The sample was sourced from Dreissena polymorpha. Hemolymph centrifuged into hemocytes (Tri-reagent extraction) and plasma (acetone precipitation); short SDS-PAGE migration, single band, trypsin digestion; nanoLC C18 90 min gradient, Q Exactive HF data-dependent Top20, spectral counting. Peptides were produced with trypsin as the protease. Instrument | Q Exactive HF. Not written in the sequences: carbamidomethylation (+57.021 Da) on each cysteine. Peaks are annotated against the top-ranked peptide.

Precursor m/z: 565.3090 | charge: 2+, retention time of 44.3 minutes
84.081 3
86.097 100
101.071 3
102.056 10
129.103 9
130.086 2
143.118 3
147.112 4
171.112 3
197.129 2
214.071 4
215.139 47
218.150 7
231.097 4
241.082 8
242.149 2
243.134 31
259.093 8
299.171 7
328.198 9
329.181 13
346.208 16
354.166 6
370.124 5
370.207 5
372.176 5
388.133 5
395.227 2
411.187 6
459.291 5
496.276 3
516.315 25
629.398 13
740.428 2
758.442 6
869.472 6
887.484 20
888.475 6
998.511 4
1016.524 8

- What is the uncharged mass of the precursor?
  Mass (neutral) 1128.603 Da, computed as (m/z − 1.00728) × 2.

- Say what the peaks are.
  147.112: y1; 218.150: y2; 346.208: y3; 459.291: y4; 516.315: y5; 629.398: y6; 758.442: y7; 887.484: y8; 1016.524: y9; 243.134: b2; 372.176: b3; 129.103: y1-H2O; 130.086: y1-NH3; 328.198: y3-H2O; 329.181: y3-NH3; 740.428: y7-H2O; 869.472: y8-H2O; 998.511: y9-H2O; 354.166: b3-H2O; 215.139: a2; 143.118: int LG-CO; 171.112: int LG; 231.097: int EE-CO; 241.082: int EE-H2O; 242.149: int IQ; 259.093: int EE; 299.171: int GIQ; 370.124: int EEE-H2O; 370.207: int GIQA; 388.133: int EEE; 84.081: immonium K-NH3; 86.097: immonium L/I; 101.071: immonium Q; 102.056: immonium E

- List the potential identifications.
  IEEELGIQAK - 99%

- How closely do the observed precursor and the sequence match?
  Using the theoretical m/z of 565.3086, one obtains an error of +0.7 ppm.

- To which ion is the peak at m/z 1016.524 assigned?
  The signal at m/z 1016.524 is annotated y9: the last 9 residues (EEELGIQAK), charge 1+.

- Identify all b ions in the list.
  b2 and b3.